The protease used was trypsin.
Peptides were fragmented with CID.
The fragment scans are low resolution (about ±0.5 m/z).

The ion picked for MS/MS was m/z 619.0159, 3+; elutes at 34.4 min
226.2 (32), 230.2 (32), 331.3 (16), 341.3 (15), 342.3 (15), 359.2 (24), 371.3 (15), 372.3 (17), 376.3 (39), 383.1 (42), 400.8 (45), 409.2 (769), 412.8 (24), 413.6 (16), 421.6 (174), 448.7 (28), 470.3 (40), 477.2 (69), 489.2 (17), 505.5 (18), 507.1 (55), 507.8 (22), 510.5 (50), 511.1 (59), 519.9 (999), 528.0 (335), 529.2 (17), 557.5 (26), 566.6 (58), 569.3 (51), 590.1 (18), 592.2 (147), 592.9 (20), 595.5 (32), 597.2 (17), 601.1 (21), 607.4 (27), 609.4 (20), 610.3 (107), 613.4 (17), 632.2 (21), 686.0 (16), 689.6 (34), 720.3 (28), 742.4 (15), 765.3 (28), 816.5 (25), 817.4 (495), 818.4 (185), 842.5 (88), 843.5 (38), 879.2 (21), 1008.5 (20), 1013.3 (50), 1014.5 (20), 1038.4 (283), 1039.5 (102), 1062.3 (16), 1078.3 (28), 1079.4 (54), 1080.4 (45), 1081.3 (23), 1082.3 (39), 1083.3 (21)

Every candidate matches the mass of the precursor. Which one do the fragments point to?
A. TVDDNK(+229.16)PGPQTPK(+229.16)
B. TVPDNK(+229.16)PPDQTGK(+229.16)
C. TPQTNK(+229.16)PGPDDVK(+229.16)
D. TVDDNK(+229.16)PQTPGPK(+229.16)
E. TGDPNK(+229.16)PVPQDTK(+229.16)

Answer: E

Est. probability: 99%
Fragment annotation:
  359.2 y1-NH3
  376.3 y1
  409.2 y5^2
  421.6 b6^2
  470.3 b7^2
  477.2 y2
  507.1 y7^2
  519.9 b8^2
  528.0 y10^3
  592.2 y3
  632.2 b10^2
  720.3 y4
  817.4 y5
  818.4 y5 isotope
  842.5 b6
  843.5 b6 isotope
  1038.4 b8
  1039.5 b8 isotope